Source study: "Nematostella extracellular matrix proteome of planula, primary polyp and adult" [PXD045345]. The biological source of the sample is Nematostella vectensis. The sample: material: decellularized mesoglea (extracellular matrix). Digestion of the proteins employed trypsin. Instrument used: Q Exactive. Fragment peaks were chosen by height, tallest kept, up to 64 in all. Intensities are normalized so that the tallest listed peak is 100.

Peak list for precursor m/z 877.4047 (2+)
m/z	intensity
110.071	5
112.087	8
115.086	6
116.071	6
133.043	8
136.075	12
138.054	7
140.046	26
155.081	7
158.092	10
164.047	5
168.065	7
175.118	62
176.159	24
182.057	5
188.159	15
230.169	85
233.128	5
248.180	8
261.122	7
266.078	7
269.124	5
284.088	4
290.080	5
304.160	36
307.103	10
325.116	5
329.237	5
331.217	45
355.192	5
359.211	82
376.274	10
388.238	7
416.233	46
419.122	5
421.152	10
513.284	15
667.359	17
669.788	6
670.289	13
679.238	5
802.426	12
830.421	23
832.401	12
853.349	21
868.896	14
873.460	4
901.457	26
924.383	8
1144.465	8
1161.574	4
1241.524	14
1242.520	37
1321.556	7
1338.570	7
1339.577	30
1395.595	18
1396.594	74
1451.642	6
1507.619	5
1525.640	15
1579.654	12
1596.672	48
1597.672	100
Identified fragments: imm R-NH3 = 112.09 | imm C(cam) = 133.04 | imm Y = 136.08 | internal GP = 155.08 | y1-NH3 = 158.09 | y1 = 175.12 | whole tag = 230.17 | internal PY-CO = 233.13 | internal PY = 261.12 | internal C[+57.0215]E = 290.08 | y2 = 304.16 | a1 = 331.22 | b1 = 359.21 | a2 = 388.24 | b2 = 416.23 | internal C[+57.0215]EE = 419.12 | internal PYC[+57.0215] = 421.15 | b3 = 513.28 | b5 = 667.36 | y11²⁺ = 669.79 | internal PYC[+57.0215]EE = 679.24 | a6 = 802.43 | b6 = 830.42 | y6 = 853.35 | precursor-NH3²⁺ = 868.90 | a7 = 873.46 | b7 = 901.46 | y7 = 924.38 | y9 = 1144.47 | b9 = 1161.57 | y10 = 1241.52 | y11-NH3 = 1321.56 | y11 = 1338.57 | y12 = 1395.60
Putative peptide: [+229.1629]-EGPPGYAPYC[+57.0215]EER (very strong)
Monoisotopic mass: 1752.7980 Da
Error: -1.8 ppm
Explained intensity: 56%
Bond coverage: 10 of 12
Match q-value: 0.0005
Neutral mass: 1752.795 Da
Residues the ladder does not order: P8-Y9, C10-E11